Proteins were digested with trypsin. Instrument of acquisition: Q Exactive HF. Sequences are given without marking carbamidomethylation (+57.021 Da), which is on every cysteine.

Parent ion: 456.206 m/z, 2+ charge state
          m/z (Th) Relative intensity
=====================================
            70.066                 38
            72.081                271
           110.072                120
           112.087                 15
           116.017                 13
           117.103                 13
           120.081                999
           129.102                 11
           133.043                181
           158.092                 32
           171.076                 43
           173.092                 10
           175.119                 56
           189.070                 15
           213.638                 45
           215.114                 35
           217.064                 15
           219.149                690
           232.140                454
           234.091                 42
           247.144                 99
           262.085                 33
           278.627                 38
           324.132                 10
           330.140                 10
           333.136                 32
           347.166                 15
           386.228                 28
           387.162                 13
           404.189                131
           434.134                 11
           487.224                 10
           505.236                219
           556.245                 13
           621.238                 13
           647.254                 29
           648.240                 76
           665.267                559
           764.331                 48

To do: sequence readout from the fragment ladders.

Converting the precursor at m/z 456.206 (2+) to neutral mass gives 910.397 Da.

y ions: C-terminus first, starting mass water plus a proton (19.018):
y1 175.119: +156.101 = R
y2 232.140: +57.021 = G
y3 347.166: +115.026 = D
y4 404.189: +57.023 = G
y5 505.236: +101.047 = T
y6 665.267: +160.031 = C(+57.02)
y7 764.331: +99.064 = V
From the final y ion to the full peptide (MH+): 147.07 = F

Record: peptide FVCTGDGR, matched; mass 910.397 Da, calculated.

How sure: 99%
Fragment matches:
- imm(F), 120.081
- a2+, 219.149
- y6+, 665.267
- y2+, 232.140
- imm(V), 72.081
- y5+, 505.236
- imm(C(cam)), 133.043
- y4+, 404.189
- b2+, 247.144
- y6-NH3+, 648.240
- y1+, 175.119
- y7+, 764.331
- int. CT-CO, 234.091
- y2-NH3+, 215.114
- int. CT, 262.085
- y6++, 333.136
- y1-NH3+, 158.092
- y6-H2O+, 647.254
- imm(R-NH3), 112.087
- y3+, 347.166
- y4-NH3+, 387.162
- int. CTGD, 434.134
- y5-H2O+, 487.224
- y3-NH3+, 330.140
- y6-H2O++, 324.132